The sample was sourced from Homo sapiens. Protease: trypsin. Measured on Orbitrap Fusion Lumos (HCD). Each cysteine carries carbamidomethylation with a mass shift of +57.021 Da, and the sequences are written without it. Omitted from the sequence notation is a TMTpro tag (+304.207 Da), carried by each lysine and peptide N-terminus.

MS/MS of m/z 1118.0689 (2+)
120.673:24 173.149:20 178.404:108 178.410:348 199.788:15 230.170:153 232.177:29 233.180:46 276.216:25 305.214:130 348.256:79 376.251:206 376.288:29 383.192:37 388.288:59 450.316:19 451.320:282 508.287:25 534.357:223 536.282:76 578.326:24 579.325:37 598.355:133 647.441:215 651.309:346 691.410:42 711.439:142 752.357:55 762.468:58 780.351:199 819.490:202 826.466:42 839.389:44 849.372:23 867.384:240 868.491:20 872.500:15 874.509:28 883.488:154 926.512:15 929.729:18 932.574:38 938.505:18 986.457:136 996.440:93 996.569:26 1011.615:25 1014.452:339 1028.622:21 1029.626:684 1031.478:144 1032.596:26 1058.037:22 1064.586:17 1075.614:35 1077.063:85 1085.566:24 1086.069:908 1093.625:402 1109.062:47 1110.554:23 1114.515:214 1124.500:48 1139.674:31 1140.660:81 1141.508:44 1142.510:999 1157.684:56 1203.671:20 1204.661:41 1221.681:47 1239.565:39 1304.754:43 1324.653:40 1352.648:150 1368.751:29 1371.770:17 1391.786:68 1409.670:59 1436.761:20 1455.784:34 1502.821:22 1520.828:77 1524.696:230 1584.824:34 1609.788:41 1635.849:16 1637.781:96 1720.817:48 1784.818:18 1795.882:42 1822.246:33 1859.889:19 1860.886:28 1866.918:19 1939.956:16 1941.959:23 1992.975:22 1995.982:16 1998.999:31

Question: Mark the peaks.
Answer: 451.320 = y1; 598.355 = y2; 711.439 = y3; 826.466 = y4; 883.488 = y5; 996.569 = y6; 1093.625 = y7; 1221.681 = y8; 1368.751 = y9; 1455.784 = y10; 1584.824 = y11; 1859.889 = y13; 376.251 = b1; 536.282 = b2; 651.309 = b3; 780.351 = b4; 867.384 = b5; 1014.452 = b6; 1142.510 = b7; 1239.565 = b8; 1352.648 = b9; 1409.670 = b10; 1524.696 = b11; 1637.781 = b12; 1784.818 = b13; 534.357 = y2-CH4SO; 647.441 = y3-CH4SO; 762.468 = y4-CH4SO; 819.490 = y5-CH4SO; 932.574 = y6-CH4SO; 1029.626 = y7-CH4SO; 1075.614 = y7-H2O; 1157.684 = y8-CH4SO; 1203.671 = y8-H2O; 1204.661 = y8-NH3; 1304.754 = y9-CH4SO; 1391.786 = y10-CH4SO; 1520.828 = y11-CH4SO; 1635.849 = y12-CH4SO; 1795.882 = y13-CH4SO; 849.372 = b5-H2O; 996.440 = b6-H2O; 1124.500 = b7-H2O; 1720.817 = b13-CH4SO; 348.256 = a1; 508.287 = a2; 752.357 = a4; 839.389 = a5; 986.457 = a6; 1114.515 = a7; 1324.653 = a9; 1609.788 = a12; 1086.069 = parent-CH4SO^2; 1109.062 = parent-H2O^2; 383.192 = internal PLGD; 305.214 = cleaved tag; 1860.886 = y13+i

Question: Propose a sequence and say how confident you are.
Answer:
1) ACDESFQPLGDIM[+15.9949]K (confidence 99%)

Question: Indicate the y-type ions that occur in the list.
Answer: y1, y2, y3, y4, y5, y6, y7, y8, y9, y10, y11 and y13.

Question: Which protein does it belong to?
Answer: GRB10-interacting GYF protein 2 (GIGYF2, Q6Y7W6), residues 572 to 585.

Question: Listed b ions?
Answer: b1, b2, b3, b4, b5, b6, b7, b8, b9, b10, b11, b12 and b13.